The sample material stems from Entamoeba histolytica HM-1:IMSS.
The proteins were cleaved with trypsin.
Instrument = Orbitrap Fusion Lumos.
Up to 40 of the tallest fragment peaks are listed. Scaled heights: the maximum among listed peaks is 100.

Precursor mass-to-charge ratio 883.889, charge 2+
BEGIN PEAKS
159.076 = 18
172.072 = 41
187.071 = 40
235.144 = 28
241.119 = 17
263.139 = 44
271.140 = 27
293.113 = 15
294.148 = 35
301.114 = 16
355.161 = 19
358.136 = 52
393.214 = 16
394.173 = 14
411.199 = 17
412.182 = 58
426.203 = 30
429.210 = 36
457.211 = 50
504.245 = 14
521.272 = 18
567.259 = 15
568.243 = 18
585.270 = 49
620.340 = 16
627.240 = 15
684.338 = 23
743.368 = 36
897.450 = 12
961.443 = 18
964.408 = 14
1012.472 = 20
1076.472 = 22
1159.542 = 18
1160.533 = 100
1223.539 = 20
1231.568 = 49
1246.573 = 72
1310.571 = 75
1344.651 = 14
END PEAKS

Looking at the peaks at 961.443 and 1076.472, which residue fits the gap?
Gap: 115.029 | Match: aspartate (D) | Residue mass: 115.027

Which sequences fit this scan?
GENGVSFDNYVQYM[+15.9949]K
Confidence: 99%

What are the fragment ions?
294.148 [y2 +M[+15.9949]K], 585.270 [y4 +QY], 684.338 [y5 +V], 961.443 [y7 +NY], 1076.472 [y8 +D], 1223.539 [y9 +F], 187.071 [b2 +GE], 301.114 [b3 +N], 358.136 [b4 +G], 1310.571 [b12], 393.214 [y3-CH4SO], 521.272 [y4-CH4SO], 567.259 [y4-H2O], 568.243 [y4-NH3], 620.340 [y5-CH4SO], 897.450 [y7-CH4SO], 1012.472 [y8-CH4SO], 1159.542 [y9-CH4SO], 1246.573 [y10-CH4SO], 159.076 [a2], 271.140 [int NGV]

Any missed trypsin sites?
Zero.